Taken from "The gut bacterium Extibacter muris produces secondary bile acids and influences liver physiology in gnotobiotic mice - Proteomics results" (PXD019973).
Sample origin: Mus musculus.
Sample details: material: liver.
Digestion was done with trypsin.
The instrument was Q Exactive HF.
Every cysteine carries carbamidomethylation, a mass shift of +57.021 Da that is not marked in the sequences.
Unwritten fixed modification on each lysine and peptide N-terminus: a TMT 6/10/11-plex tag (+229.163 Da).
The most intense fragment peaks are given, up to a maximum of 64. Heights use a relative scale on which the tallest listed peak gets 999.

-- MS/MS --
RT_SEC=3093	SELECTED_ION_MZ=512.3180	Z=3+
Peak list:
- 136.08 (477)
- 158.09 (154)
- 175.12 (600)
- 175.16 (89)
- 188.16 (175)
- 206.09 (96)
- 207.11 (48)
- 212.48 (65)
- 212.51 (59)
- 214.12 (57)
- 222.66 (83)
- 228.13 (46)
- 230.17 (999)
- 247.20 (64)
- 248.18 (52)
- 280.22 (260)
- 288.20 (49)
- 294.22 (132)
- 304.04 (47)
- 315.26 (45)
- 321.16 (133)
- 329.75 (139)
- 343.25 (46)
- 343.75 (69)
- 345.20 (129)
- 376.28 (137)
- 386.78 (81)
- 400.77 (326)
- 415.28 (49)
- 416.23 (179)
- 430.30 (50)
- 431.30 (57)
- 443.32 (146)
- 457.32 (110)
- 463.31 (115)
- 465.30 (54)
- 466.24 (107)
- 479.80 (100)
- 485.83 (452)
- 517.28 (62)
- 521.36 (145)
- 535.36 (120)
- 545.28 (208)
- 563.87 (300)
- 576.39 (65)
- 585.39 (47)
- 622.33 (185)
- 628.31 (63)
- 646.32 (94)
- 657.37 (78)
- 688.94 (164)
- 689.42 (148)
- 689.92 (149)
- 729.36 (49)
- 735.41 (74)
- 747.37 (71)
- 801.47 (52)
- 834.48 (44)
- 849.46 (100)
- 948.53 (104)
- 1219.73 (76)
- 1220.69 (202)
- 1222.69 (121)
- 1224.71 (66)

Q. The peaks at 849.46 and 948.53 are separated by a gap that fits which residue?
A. Gap of 99.07 observed, consistent with residue mass 99.07 for valine (V).

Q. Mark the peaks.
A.
175.12	y(1) +R
466.24	y(4) +GAY
622.33	y(6) +GV
735.41	y(7) +L
849.46	y(8) +N
948.53	y(9) +V
294.22	b(1)^2 +K
343.75	b(2)^2 +V
400.77	b(3)^2 +N
457.32	b(4)^2 +L
485.83	b(5)^2 +G
535.36	b(6)^2 +V
563.87	b(7)^2 +G
158.09	y(1)-17
321.16	y(2)-17
214.12	internal-GVG
228.13	internal-VGA
136.08	imm. Y
230.17	whole tag

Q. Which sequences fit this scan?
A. KVNLGVGAYR
Certainty: 90%

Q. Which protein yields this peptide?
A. Aspartate aminotransferase, cytoplasmic (Got1, P05201), residues 33 to 42.